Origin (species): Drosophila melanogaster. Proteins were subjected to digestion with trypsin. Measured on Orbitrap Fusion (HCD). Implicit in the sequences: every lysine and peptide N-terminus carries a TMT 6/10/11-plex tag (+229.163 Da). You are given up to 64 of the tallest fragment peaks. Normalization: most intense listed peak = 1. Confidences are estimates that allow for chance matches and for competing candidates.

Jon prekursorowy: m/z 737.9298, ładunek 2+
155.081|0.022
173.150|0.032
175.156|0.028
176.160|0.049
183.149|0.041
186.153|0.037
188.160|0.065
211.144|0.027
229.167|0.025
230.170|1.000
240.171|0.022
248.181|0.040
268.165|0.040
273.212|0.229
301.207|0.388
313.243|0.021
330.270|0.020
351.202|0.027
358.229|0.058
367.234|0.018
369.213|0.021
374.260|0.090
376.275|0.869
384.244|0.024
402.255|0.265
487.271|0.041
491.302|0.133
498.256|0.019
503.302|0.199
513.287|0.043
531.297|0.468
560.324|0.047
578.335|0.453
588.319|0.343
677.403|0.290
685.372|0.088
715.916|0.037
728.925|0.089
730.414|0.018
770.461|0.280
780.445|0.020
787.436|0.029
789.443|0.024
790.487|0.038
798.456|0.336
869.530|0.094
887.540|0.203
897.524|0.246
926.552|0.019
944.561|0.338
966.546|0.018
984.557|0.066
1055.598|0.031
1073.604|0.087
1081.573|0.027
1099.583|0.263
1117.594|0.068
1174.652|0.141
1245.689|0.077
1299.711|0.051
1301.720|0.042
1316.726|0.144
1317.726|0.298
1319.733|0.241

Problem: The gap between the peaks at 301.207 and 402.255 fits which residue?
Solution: Subtraction gives 101.048, which matches the residue mass of threonine (T) (101.048).

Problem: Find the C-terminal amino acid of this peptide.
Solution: Lysine (K).

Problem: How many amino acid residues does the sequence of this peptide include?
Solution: It contains 10 residues.

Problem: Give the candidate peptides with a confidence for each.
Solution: ATEGPIVSDK - firm, 99%

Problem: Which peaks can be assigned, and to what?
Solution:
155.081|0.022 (int. GP)
173.150|0.032 (n/a)
175.156|0.028 (n/a)
176.160|0.049 (n/a)
183.149|0.041 (int. PI-CO)
186.153|0.037 (n/a)
188.160|0.065 (n/a)
211.144|0.027 (int. PI)
229.167|0.025 (n/a)
230.170|1.000 (whole tag)
240.171|0.022 (n/a)
248.181|0.040 (n/a)
268.165|0.040 (int. GPI)
273.212|0.229 (a1)
301.207|0.388 (b1)
313.243|0.021 (n/a)
330.270|0.020 (n/a)
351.202|0.027 (n/a)
358.229|0.058 (n/a)
367.234|0.018 (int. GPIV)
369.213|0.021 (n/a)
374.260|0.090 (a2)
376.275|0.869 (y1)
384.244|0.024 (b2-H2O)
402.255|0.265 (b2)
487.271|0.041 (n/a)
491.302|0.133 (y2)
498.256|0.019 (n/a)
503.302|0.199 (a3)
513.287|0.043 (b3-H2O)
531.297|0.468 (b3)
560.324|0.047 (y3-H2O)
578.335|0.453 (y3)
588.319|0.343 (b4)
677.403|0.290 (y4)
685.372|0.088 (b5)
715.916|0.037 (n/a)
728.925|0.089 (precursor-H2O^2)
730.414|0.018 (n/a)
770.461|0.280 (a6)
780.445|0.020 (b6-H2O)
787.436|0.029 (n/a)
789.443|0.024 (n/a)
790.487|0.038 (y5)
798.456|0.336 (b6)
869.530|0.094 (y6-H2O)
887.540|0.203 (y6)
897.524|0.246 (b7)
926.552|0.019 (y7-H2O)
944.561|0.338 (y7)
966.546|0.018 (b8-H2O)
984.557|0.066 (b8)
1055.598|0.031 (y8-H2O)
1073.604|0.087 (y8)
1081.573|0.027 (b9-H2O)
1099.583|0.263 (b9)
1117.594|0.068 (n/a)
1174.652|0.141 (y9)
1245.689|0.077 (n/a)
1299.711|0.051 (n/a)
1301.720|0.042 (n/a)
1316.726|0.144 (n/a)
1317.726|0.298 (n/a)
1319.733|0.241 (n/a)